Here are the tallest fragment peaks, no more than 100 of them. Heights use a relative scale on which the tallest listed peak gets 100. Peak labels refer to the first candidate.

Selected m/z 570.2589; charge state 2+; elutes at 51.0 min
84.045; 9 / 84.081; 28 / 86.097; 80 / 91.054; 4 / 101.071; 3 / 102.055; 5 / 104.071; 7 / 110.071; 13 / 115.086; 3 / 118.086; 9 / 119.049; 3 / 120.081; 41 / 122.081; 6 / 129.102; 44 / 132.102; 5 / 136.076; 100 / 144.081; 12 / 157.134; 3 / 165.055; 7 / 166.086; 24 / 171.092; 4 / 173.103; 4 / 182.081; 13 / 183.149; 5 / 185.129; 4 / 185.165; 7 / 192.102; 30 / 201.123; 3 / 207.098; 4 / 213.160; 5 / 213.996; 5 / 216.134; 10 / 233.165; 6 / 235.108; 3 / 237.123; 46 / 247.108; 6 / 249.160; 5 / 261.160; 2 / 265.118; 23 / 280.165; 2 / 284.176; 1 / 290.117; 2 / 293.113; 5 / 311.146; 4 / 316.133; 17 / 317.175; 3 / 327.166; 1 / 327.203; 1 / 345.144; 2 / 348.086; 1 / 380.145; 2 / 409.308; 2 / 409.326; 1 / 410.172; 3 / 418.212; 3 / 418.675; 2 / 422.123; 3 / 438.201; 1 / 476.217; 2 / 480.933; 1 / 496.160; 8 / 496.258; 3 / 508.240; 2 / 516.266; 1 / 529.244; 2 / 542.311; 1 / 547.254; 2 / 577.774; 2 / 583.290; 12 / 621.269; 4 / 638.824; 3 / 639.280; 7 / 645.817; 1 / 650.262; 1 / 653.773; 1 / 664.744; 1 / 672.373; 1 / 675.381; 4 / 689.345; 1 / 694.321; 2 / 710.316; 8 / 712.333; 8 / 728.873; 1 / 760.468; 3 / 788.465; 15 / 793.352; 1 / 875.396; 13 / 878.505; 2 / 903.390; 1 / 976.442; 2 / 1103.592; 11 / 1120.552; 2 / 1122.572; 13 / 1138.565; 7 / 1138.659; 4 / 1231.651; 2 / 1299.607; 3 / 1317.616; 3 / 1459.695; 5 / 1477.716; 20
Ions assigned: imm. Y = 136.076 | y2 = 237.123 | imm. F = 120.081 | imm. K-NH3 = 84.081 | y1 = 166.086 | b2 = 265.118 | y7 = 875.396 | y5 = 583.290 | imm. E-H2O = 84.045 | y6 = 712.333 | b2-H2O = 247.108 | imm. E = 102.055 | int. SKMA = 418.212 | b3-H2O = 410.172 | y4 = 496.258 | y8 = 976.442 | int. YESK = 508.240 | int. ESKM = 476.217 | int. YES = 380.145 | y6-H2O = 694.321 | b7 = 903.390 | y7++ = 438.201
Top candidate: YTYESKMAF, 99%
Formula: C53H74N10O16S
Calculated monoisotopic mass: 1138.5005 Da
Precursor error: +2.4 ppm
Share of listed intensity explained: 40%
Protein match: Nuclear pore complex protein Nup205 (NUP205, Q92621)
Measured neutral mass: 1138.503 Da
Order taken from the database: K6-M7

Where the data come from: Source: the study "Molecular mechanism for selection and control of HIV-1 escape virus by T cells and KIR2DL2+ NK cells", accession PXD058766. The study's record names Homo sapiens and Human immunodeficiency virus 1. Recorded for this sample: strain: CD4.221-C*12:02; material: B lymphoblastoid cells; treatment: HIV-1 NL4-3 PolV472A infection; genotype: virus Pol V472A mutant; time: 3 days post infection; extract: HLA class I peptides (W6/32 immunoprecipitation); fraction: odd fraction pool. Keep in mind that nobody digested this sample with a protease before measuring it. The peptides were measured on Q Exactive HF.